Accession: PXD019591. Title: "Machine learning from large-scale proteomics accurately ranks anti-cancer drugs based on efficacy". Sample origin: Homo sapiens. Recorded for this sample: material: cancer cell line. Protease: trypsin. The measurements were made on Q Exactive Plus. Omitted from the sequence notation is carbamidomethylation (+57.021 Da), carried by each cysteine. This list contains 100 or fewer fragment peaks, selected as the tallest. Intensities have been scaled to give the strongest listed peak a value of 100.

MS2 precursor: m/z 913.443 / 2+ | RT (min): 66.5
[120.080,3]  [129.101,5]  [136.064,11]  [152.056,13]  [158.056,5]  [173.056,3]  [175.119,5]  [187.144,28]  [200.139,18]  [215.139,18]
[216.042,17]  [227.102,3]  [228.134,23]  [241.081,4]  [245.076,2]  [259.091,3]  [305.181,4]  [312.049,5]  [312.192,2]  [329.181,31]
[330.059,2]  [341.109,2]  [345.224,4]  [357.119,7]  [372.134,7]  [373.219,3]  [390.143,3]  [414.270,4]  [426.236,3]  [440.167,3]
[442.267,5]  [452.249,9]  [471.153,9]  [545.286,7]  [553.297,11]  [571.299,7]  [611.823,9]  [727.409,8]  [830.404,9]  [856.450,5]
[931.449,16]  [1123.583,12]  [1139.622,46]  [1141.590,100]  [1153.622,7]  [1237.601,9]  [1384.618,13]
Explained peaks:
120.080	imm F
129.101	y1-18
187.144	a2
200.139	int IN-28
215.139	b2
216.042	imm Y(ph)
228.134	int IN
305.181	y3
312.192	int PLT
329.181	b3
357.119	int LY(ph)
414.270	a4
426.236	int PLTN
442.267	b4
452.249	y4
553.297	y5
571.299	y10^2+
830.404	y7
931.449	y8
1123.583	y10-18
1141.590	y10
1384.618	y11
Best match: TINLY(ph)PLTNYTFGTK
Conf.: secure, 99%
Next best: none found
Modifications: phosphorylation on Y5
Chemical formula: C82H125N18O27P
Calculated monoisotopic mass: 1824.8699 Da
Share of listed intensity explained: 66%
Backbone bonds with an ion: 9 of 14
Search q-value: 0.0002
Organism: Homo sapiens
Measured neutral mass: 1824.871 Da
Order taken from the database: T1-I2, P6-L7, N9-Y10, G13-K15